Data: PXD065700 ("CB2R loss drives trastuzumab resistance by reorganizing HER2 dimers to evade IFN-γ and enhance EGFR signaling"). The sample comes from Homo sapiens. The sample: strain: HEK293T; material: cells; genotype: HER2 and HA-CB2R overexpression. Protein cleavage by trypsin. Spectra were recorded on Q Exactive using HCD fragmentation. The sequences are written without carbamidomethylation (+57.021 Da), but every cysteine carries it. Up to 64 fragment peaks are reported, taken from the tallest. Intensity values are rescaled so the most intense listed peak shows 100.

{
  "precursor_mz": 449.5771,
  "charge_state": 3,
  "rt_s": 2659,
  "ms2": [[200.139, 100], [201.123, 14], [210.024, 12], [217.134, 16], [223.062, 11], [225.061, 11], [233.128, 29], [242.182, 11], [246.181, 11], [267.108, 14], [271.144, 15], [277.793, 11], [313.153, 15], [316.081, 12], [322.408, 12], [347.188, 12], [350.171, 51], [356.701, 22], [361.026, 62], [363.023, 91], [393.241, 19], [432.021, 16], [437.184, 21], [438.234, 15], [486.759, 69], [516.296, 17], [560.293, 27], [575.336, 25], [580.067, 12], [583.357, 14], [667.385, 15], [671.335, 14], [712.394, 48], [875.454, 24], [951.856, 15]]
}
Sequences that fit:
1) NIFPYHEVTVK: secure
PTMs: none; Elemental formula: C64H95N15O17; Calculated monoisotopic mass: 1345.7030 Da; Bonds covered: 6 of 10; Species: Homo sapiens; Precursor neutral mass: 1345.709 Da; Order taken from the database: N1-I2, E7-T9, V10-K11
Ion assignments:
m/z 200.139: a2
m/z 246.181: y2
m/z 356.701: y6 2+
m/z 438.234: y7 2+
m/z 486.759: y8 2+
m/z 560.293: y9 2+
m/z 575.336: y5
m/z 712.394: y6
m/z 875.454: y7